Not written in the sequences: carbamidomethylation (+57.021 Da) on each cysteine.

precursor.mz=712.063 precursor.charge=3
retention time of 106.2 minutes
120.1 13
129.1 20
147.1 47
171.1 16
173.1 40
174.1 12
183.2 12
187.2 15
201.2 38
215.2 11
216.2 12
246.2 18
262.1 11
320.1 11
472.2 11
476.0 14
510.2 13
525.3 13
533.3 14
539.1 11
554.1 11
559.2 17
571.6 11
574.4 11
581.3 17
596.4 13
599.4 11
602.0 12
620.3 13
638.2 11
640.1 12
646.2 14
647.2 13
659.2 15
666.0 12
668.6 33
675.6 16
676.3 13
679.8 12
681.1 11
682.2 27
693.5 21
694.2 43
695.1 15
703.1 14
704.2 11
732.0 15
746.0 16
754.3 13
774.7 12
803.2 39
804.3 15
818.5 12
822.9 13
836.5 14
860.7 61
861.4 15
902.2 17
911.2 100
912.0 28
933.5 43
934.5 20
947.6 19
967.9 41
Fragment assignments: 147.1 [y1 +K], 246.2 [y2 +V], 472.2 [y4 +LI], 818.5 [y7 +FQA], 947.6 [y8 +E], 682.2 [y12++], 746.0 [y13++ +Q], 803.2 [y14++ +N], 860.7 [y15++ +D], 911.2 [y16++ +T], 967.9 [y17++ +L], 201.2 [b2 +LS], 659.2 [b12++], 129.1 [y1-H2O], 525.3 [y5-H2O], 183.2 [b2-H2O], 754.3 [b7-H2O], 173.1 [a2], 120.1 [imm F]
Best match: LSLTDNQTVSKEFQALIVK
Match confidence: near certain, 99%
Mods: none | Chemical formula: C95H160N24O31 | Explained intensity: 44% | Bond coverage: 11 of 18 | Source protein: Lysine-specific demethylase 3A (Kdm3a, Q6PCM1) | Residues: 158-176 | Precursor neutral mass: 2133.167 Da

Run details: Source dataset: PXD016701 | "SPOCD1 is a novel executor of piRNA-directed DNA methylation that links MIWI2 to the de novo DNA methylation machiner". This sample is of Mus musculus origin. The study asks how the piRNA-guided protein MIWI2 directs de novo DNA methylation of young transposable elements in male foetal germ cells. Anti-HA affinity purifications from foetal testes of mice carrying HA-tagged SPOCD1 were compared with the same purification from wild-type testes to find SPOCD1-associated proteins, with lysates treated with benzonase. Experimental condition: material: foetal testis; time: embryonic day 16.5; genotype: wild type; treatment: benzonase; extract: anti-HA immunoprecipitation. Proteolysis: trypsin. Spectra were acquired by HCD fragmentation; the instrument was Orbitrap Fusion Lumos. MS2 resolution: low (0.5 m/z tolerance).